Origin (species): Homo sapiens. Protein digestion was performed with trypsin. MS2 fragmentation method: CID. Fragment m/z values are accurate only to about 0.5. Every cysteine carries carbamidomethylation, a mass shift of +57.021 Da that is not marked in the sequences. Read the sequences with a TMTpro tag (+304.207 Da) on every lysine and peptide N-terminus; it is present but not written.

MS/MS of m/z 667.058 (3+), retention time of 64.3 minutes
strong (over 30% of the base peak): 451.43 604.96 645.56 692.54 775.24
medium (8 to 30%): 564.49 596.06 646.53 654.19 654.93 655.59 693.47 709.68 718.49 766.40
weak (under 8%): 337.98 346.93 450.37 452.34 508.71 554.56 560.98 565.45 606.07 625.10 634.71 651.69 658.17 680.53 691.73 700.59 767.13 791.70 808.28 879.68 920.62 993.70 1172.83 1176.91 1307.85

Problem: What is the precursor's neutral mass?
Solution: 1998.152 Da, calculated as (m/z − 1.00728) × 3.

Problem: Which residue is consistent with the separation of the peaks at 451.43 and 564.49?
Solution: Here the gap is 113.06, a match for leucine or isoleucine (L/I) with its residue mass of 113.08.

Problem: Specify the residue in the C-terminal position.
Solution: It is lysine (K).

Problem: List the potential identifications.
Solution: EFVAQNNTVQIK
Match confidence: 99%

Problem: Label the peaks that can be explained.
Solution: y1+ 451.43, y2+ 564.49, y3+ 692.54, y3++ 346.93, y4+ 791.70, y7++ 560.98, y8++ 625.10, b3+ 680.53, b5+ 879.68, b6+ 993.70, b7++ 554.56, b8++ 604.96, b9+ 1307.85, b9++ 654.19, b10++ 718.49, b11++ 775.24, b8-H2O++ 596.06, b9-H2O++ 645.56, b10-H2O++ 709.68, b11-H2O++ or b11-NH3++ 766.40, y1+ M+1 452.34, y2+ M+1 565.45, y3+ M+1 693.47

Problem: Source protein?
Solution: Protein VAC14 homolog (VAC14, Q08AM6), residues 39 to 50.

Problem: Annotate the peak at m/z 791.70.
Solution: m/z 791.70 corresponds to y4+, i.e. the last 4 residues (VQIK), charge 1+.